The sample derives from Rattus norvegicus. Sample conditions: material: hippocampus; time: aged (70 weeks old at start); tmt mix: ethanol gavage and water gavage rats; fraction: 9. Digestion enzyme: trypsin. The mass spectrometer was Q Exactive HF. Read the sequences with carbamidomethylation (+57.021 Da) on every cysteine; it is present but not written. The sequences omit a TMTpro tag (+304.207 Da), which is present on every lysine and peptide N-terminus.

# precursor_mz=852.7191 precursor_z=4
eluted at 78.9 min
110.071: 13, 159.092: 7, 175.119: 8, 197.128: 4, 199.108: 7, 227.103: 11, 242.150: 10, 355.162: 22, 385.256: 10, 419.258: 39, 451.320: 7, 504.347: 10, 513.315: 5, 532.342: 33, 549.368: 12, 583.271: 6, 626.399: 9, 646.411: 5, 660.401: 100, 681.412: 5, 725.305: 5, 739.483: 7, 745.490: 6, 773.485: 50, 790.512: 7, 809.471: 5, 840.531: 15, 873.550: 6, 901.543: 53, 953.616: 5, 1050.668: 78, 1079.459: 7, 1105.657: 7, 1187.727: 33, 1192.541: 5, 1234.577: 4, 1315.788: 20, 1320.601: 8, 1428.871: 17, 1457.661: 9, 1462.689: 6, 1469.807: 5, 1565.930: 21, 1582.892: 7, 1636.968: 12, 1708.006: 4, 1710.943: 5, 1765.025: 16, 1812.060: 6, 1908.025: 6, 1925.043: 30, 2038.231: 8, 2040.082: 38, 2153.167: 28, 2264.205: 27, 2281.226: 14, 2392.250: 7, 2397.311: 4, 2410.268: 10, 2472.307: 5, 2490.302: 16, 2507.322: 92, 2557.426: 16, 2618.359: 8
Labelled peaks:
- y1, 175.12
- y3, 385.26
- y4, 513.32
- y5, 626.40
- y6, 739.48
- y7, 840.53
- y8, 953.62
- y9, 1050.67
- y10, 1187.73
- y11, 1315.79
- y12, 1428.87
- y13, 1565.93
- y14, 1636.97
- y15, 1708.01
- y16, 1765.03
- y17, 1925.04
- y18, 2040.08
- y19, 2153.17
- y20, 2281.23
- y21, 2410.27
- y22, 2507.32
- b1, 419.26
- b2, 532.34
- b3, 660.40
- b4, 773.49
- b5, 901.54
- y17-NH3, 1908.03
- y20-NH3, 2264.21
- y21-H2O, 2392.25
- y22-NH3, 2490.30
- y23-NH3, 2618.36
- a2, 504.35
- a4, 745.49
- a5, 873.55
- internal PE-CO, 199.11
- internal PE, 227.10
- internal IQ, 242.15
- internal QPE, 355.16
- internal PEQLD, 583.27
- Imm-H, 110.07
Rank 1: NIQLQPEQLDCGAAHLQHPLTILQPLR (99%)
Formula: C144[13C]7H248N42[15N]2O43S
Calculated mass: 3406.8468 Da
Mass error: +0.1 ppm
Bond coverage: 25 of 26
Source protein: Plexin-D1 (Plxnd1, D4AA77)
Organism: Rattus norvegicus
Likely co-fragmented peptide: ELVNDDEDIDWVQTEK, charge 3, m/z 852.77; its peaks: y1 451.32, b3 646.41, y3 681.41, y4 809.47, b8 1234.58, b10 1462.69